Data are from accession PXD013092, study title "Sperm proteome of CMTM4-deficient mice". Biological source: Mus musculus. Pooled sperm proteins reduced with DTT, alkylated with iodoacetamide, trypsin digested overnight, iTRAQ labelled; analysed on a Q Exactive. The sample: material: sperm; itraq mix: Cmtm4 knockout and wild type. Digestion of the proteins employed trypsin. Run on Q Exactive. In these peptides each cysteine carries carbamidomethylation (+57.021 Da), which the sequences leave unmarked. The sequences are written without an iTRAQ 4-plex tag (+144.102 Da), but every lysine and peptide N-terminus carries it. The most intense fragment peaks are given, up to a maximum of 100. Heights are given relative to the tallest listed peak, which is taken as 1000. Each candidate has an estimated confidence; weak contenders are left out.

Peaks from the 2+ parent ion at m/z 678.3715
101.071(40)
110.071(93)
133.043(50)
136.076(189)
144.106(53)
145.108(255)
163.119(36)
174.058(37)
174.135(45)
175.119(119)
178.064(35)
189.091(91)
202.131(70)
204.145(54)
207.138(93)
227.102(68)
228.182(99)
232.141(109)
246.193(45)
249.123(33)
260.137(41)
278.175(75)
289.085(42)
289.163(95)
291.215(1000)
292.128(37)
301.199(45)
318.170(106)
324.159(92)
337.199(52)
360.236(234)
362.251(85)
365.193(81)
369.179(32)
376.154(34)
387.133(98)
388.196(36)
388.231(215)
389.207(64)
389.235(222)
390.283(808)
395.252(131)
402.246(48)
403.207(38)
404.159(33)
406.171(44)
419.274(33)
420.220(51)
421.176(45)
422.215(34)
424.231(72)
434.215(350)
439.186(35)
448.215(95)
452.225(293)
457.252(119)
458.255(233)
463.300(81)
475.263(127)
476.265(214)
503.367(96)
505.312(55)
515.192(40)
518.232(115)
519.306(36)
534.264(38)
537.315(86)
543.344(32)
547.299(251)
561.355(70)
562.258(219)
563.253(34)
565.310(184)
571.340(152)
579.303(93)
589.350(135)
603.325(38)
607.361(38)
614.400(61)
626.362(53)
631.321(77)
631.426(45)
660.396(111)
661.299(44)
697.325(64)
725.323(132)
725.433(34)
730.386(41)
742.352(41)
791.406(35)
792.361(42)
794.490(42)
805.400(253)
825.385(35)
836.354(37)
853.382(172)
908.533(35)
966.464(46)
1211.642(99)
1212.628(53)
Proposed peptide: SSENYQIVK
Certainty: near certain, 99%
Mods: only the fixed ones; Error: -3.8 ppm; Bond coverage: 7 of 8; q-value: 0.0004; Source protein: Inositol 1,4,5-trisphosphate-gated calcium channel ITPR3 (Itpr3, P70227); Location: 1165-1173; Protein's organism: Mus musculus; Precursor neutral mass: 1354.728 Da
Peak labels:
101.071 → immonium Q
136.076 → immonium Y
145.108 → tag ion
204.145 → a1
232.141 → b1
291.215 → y1
389.235 → y5-NH3^2
390.283 → y2
406.171 → NYQ internal
420.220 → a3
448.215 → b3
503.367 → y3
534.264 → a4
562.258 → b4
614.400 → y4-NH3
631.426 → y4
697.325 → a5
725.323 → b5
794.490 → y5
825.385 → a6
836.354 → b6-NH3
853.382 → b6
908.533 → y6
966.464 → b7